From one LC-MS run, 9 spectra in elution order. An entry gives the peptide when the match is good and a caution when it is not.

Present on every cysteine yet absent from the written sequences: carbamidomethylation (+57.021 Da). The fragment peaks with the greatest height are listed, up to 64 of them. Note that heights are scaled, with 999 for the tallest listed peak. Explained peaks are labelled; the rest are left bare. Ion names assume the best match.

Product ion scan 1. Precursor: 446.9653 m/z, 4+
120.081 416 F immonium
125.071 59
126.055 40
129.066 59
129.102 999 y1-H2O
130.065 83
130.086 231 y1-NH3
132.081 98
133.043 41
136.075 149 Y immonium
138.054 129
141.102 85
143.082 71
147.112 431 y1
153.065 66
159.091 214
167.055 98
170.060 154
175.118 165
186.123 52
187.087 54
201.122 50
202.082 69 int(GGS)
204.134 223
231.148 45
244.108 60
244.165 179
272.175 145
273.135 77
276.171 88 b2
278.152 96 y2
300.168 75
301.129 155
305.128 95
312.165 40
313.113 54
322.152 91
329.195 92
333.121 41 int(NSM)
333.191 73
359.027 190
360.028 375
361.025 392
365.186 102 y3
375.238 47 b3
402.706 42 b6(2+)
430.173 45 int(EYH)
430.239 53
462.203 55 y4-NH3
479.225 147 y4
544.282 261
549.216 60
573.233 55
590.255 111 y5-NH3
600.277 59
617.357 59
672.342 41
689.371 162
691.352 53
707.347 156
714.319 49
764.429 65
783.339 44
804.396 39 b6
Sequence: FKVEYHAGGSTQNSMK isolated at M+1
Match confidence: good
From protein: Adenosine kinase (Adk, P55264)
Species: Mus musculus
Observed mass: 1783.832 Da (M+1 peak)
Stretches of unproven order: F1-K2, E4-H6, A7-Q12

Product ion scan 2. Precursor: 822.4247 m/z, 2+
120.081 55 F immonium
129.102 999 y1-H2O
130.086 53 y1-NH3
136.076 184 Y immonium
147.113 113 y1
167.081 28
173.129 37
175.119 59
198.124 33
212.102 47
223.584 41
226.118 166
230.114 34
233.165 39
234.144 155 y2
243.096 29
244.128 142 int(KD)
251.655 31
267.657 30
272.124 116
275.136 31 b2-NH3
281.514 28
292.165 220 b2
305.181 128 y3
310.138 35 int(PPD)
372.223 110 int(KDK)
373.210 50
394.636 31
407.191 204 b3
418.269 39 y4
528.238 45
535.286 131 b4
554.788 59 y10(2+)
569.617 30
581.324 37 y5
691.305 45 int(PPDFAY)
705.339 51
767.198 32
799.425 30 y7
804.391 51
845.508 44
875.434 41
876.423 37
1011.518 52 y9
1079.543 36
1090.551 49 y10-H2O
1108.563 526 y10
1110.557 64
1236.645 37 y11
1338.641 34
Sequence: YKDKPPDFAYLASK isolated at M+1
Match confidence: firm
From protein: RNA N(6)-adenosine-methyltransferase METTL16 (Mettl16, Q9CQG2)
Species: Mus musculus
Observed mass: 1642.835 Da (M+1 peak)
Stretches of unproven order: Y1-K2, P6-D7, F8-A9

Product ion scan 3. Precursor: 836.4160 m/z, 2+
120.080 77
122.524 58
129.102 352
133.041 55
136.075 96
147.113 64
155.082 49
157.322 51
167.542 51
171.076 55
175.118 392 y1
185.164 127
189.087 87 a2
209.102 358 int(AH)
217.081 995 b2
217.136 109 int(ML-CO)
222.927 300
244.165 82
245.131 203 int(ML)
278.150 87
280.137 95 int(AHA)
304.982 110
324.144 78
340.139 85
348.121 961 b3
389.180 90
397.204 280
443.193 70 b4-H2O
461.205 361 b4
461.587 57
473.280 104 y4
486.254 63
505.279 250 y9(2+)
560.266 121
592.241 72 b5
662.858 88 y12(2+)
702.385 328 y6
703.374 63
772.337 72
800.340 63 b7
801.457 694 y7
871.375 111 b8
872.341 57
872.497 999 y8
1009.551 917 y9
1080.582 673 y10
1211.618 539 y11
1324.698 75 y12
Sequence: SEMLMAHAVTQLANR
Match confidence: firm
Mass error: -3.5 ppm
From protein: T-complex protein 1 subunit beta (Cct2, P80314)
Species: Mus musculus
Observed mass: 1670.817 Da
Stretches of unproven order: S1-E2, T10-Q11, L12-N14

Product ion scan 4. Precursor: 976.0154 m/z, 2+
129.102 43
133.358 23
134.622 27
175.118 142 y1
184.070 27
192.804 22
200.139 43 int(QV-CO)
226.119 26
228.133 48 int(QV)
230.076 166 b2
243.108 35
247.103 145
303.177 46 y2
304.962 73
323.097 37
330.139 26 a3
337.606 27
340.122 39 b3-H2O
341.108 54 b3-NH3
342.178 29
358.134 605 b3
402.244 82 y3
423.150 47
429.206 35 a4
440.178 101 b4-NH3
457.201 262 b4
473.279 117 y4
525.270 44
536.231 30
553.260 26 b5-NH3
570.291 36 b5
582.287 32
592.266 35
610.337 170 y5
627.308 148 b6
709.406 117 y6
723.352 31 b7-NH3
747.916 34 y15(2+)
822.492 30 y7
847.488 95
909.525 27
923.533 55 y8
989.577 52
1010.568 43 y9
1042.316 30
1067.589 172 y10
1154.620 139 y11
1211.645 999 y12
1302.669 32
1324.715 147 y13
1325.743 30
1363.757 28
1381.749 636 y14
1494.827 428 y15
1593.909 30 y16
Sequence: NN[Deamidated]QVLGIGSGSTIVHAVQR
Match confidence: fair
Alternative assignments: N[Deamidated]NQVLGIGSGSTIVHAVQR, speculative
Positional isomers that this scan does not fully resolve.
From protein: Ribose-5-phosphate isomerase (Rpia, P47968)
Species: Mus musculus
Observed mass: 1950.016 Da

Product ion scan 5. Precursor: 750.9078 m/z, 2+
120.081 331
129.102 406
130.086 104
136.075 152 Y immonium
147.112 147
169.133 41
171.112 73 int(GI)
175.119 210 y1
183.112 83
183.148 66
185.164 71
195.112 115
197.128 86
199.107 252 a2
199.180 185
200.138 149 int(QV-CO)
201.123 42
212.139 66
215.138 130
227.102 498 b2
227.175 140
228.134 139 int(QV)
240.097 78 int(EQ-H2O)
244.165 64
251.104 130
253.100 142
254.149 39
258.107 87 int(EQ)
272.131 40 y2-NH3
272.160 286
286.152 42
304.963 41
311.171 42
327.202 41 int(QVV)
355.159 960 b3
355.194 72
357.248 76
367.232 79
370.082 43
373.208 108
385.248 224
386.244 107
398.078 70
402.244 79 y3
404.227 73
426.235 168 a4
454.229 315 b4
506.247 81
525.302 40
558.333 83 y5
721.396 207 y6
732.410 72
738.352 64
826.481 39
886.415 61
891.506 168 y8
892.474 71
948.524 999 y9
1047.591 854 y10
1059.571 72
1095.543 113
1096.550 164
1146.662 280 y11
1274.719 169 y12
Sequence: PEQVVGGIYGVLNR
Match confidence: firm
Mass error: -5.7 ppm
From protein: Elongation factor 2 (Eef2, P58252)
Species: Mus musculus
Observed mass: 1499.801 Da
Stretches of unproven order: P1-E2, G7-I8, G10-V11, L12-N13

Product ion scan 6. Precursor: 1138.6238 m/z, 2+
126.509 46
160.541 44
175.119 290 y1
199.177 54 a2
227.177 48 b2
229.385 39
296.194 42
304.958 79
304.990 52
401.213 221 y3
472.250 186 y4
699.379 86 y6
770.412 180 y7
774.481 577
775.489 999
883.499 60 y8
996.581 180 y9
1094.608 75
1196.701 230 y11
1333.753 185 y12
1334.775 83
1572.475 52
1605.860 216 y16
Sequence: LLQDSLGGSAHSILIANIAPER isolated at M+1
Match confidence: firm
From protein: Kinesin-like protein KIF22 (Kif22, Q3V300)
Species: Mus musculus
Observed mass: 2275.233 Da (M+1 peak)
Stretches of unproven order: Q3-L6, G7-A10, S12-I13, N17-I18, P20-E21

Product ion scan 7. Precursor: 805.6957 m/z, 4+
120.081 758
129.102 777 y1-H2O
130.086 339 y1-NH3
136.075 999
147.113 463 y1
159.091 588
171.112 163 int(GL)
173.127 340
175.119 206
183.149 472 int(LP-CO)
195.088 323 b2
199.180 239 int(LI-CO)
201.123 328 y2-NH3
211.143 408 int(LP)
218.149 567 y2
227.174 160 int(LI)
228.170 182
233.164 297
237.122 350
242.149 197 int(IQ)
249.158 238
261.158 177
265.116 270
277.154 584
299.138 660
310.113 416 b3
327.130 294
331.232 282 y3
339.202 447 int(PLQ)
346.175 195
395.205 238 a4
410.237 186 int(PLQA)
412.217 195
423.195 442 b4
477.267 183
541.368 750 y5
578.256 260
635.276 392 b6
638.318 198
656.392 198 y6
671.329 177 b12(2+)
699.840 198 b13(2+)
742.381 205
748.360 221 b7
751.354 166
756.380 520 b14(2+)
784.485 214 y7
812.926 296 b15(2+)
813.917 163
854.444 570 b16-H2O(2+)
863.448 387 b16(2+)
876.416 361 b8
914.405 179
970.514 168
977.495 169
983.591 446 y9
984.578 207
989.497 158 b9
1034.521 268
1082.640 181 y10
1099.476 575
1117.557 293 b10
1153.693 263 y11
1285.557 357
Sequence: HGDLPDIQIQHSGLITPLQAVAQKDPIIAK isolated at M+3
Match confidence: good
From protein: DNA-dependent protein kinase catalytic subunit (Prkdc, P97313)
Species: Mus musculus
Observed mass: 3218.754 Da (M+3 peak)
Stretches of unproven order: H1-G2, P5-D6, H11-S12, P17-Q19, A22-Q23, P26-I27

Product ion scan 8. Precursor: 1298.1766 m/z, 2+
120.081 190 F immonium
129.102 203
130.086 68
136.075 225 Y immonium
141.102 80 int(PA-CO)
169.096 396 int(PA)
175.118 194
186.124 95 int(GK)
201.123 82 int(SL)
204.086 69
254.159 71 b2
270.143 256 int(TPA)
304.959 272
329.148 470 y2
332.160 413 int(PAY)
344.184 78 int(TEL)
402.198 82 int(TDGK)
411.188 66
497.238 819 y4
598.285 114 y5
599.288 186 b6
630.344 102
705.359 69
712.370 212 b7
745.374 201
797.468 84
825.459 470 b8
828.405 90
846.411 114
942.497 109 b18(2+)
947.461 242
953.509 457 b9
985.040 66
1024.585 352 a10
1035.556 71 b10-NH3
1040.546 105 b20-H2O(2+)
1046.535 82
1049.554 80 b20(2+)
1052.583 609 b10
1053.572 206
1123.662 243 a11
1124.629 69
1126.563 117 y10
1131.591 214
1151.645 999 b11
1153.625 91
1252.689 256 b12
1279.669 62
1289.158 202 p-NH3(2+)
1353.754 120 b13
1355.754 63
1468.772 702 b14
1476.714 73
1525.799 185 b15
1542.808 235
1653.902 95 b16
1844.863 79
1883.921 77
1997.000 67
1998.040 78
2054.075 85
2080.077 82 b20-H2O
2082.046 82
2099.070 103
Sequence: RPNSGSLIQVVTTDGKTELTPAYF isolated at M+1
Match confidence: firm
From protein: Dihydropteridine reductase (Qdpr, Q8BVI4)
Species: Mus musculus
Observed mass: 2594.339 Da (M+1 peak)
Stretches of unproven order: R1-P2, N3-S6, T17-E18, P21-A22, Y23-F24

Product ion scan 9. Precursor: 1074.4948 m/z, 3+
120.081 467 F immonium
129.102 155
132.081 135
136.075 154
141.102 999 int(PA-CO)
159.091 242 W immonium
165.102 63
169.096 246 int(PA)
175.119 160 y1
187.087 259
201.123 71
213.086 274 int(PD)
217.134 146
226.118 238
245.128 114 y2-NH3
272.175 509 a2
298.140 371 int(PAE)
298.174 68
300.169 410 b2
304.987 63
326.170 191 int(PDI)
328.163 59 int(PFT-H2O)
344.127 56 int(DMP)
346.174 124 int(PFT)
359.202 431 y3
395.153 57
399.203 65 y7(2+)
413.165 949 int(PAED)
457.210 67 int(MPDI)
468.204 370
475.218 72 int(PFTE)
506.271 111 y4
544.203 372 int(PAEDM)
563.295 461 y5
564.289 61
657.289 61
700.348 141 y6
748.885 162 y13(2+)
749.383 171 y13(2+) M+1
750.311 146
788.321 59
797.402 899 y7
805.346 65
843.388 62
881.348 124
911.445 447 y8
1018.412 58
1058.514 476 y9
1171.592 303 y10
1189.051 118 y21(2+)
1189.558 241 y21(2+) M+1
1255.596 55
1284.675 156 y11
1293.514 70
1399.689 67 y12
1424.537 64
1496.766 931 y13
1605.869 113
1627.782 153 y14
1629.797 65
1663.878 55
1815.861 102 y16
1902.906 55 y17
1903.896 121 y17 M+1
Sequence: LWPAEDMPFTESGMMPDILFNPHGFPSR isolated at M+2
Match confidence: firm
From protein: DNA-directed RNA polymerase I subunit RPA2 (Polr1b, P70700)
Species: Mus musculus
Observed mass: 3220.463 Da (M+2 peak)
Stretches of unproven order: L1-W2, P3-M7, P8-E11, G13-M14, P26-S27

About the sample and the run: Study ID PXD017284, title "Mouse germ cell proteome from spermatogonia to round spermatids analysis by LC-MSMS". In terms of species, the sample is from Mus musculus. The sample: material: male germ cells; fraction: fraction 4. enzyme=trypsin. Instrument and fragmentation method: Q Exactive HF, HCD.